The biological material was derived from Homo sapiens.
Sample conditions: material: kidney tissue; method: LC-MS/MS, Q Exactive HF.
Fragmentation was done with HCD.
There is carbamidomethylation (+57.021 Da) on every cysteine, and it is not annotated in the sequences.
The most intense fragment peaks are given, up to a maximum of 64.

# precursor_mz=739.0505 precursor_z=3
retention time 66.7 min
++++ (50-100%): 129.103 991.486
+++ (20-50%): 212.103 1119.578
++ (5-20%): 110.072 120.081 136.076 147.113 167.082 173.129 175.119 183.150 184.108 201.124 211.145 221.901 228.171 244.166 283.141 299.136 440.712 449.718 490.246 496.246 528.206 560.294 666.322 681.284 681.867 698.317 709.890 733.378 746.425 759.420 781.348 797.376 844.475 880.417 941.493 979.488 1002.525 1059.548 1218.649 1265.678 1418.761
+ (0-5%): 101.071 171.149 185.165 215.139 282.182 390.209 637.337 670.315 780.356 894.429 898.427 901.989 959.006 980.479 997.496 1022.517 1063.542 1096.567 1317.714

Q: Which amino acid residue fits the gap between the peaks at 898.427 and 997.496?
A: Measured gap 99.069 versus residue mass 99.068: a match to valine (V).

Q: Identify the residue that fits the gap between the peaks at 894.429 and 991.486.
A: With a residue mass of 97.053, proline (P) matches the gap of 97.057.

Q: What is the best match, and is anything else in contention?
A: PNSNDGLVTVVKPIDFETNR
Assignment confidence: 99%

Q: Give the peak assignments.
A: {"y1 +R": 175.119, "y3 +TN": 390.209, "y5 +FE": 666.322, "y6 +D": 781.348, "y7 +I": 894.429, "y8 +P": 991.486, "y8++": 496.246, "y9 +K": 1119.578, "y9++": 560.294, "y10 +V": 1218.649, "y11 +V": 1317.714, "y12 +T": 1418.761, "y12++": 709.890, "y13++ +V": 759.420, "y15++ +GL": 844.475, "y16++ +D": 901.989, "y17++ +N": 959.006, "y18++ +S": 1002.525, "y19++ +N": 1059.548, "b2 +PN": 212.103, "b3 +S": 299.136, "b5 +ND": 528.206, "b7 +GL": 698.317, "b8 +V": 797.376, "b9 +T": 898.427, "b10 +V": 997.496, "b11 +V": 1096.567, "b7-NH3": 681.284, "b8-NH3": 780.356, "b9-H2O": 880.417, "b10-H2O": 979.488, "b10-NH3": 980.479, "a2": 184.108, "a7": 670.315, "precursor-NH3+++": 733.378, "internal VT-CO": 173.129, "internal PI-CO": 183.150, "internal VT": 201.124, "internal PI": 211.145, "internal VK": 228.171, "imm(F)": 120.081}